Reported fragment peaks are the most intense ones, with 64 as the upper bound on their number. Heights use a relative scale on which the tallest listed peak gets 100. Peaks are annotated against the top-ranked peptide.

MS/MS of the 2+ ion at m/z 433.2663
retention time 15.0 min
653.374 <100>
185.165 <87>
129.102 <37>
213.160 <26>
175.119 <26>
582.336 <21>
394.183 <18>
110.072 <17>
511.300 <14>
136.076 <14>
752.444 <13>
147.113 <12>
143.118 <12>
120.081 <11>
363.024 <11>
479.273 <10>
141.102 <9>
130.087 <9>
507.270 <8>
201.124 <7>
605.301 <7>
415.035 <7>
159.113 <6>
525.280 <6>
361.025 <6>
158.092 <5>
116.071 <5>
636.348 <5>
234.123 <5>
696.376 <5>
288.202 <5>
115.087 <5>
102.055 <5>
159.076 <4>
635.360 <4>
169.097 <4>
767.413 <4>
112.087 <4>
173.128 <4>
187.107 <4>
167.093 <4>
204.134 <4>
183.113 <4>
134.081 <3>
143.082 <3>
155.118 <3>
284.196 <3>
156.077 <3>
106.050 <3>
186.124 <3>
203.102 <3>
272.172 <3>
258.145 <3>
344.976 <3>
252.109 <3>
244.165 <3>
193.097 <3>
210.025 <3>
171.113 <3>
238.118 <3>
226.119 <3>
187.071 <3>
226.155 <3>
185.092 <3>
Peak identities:
ion	m/z
imm. H	110.072
internal-AA-CO	115.087
y1-H2O+	129.102
y1-NH3+	130.087
internal-AA	143.082
internal-VA-CO	143.118
y1+	147.113
internal-VA	171.113
a2+	185.165
b2+	213.160
internal-GH(cam)	252.109
b3+	284.196
internal-AAGH(cam)	394.183
y4+	511.300
y5+	582.336
y6-NH3+	636.348
y6+	653.374
y7+	752.444
Leading candidate: LVAAGH(cam)IK
Probability correct: 0.70
Lower-ranked matches: none found

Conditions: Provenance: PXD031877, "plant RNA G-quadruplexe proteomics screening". Sample: Arabidopsis thaliana. The sample: material: 7-day-old seedling lysate. Digestion protease: trypsin. What were the spectra measured on? Q Exactive HF-X.